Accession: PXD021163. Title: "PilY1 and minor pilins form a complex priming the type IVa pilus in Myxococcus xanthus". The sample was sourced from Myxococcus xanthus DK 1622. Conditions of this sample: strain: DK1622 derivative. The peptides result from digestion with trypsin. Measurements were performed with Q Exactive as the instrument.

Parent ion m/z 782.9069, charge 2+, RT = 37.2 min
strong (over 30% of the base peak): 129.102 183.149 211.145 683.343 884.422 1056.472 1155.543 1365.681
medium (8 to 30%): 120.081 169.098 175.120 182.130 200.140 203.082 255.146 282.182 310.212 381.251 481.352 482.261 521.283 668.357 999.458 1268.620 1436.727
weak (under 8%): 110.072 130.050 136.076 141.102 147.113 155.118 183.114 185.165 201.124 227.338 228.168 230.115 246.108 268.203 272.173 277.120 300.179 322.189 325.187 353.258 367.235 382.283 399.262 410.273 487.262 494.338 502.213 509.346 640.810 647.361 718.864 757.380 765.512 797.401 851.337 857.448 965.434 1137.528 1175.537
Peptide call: KAPIVGDSEFGAAFR (0.99)
Theoretical neutral mass: 1563.8045 Da
Cleavages seen: 12 of 14
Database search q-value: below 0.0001
Neutral mass: 1563.799 Da
Peaks accounted for:
120.081	imm. F
141.102	internal AP-CO
169.098	internal AP
175.120	y1
182.130	b2-H2O
183.114	b2-NH3
183.149	internal PI-CO
200.140	b2
211.145	internal PI
277.120	internal EF
282.182	internal API
310.212	internal PIV
322.189	y2
367.235	internal PIVG
381.251	internal APIV
382.283	a4
410.273	b4
481.352	a5
482.261	internal PIVGD
509.346	b5
521.283	y5
668.357	y6
683.343	y13 2+
718.864	y14 2+
797.401	y7
884.422	y8
999.458	y9
1056.472	y10
1137.528	y11-H2O
1155.543	y11
1268.620	y12
1365.681	y13
1436.727	y14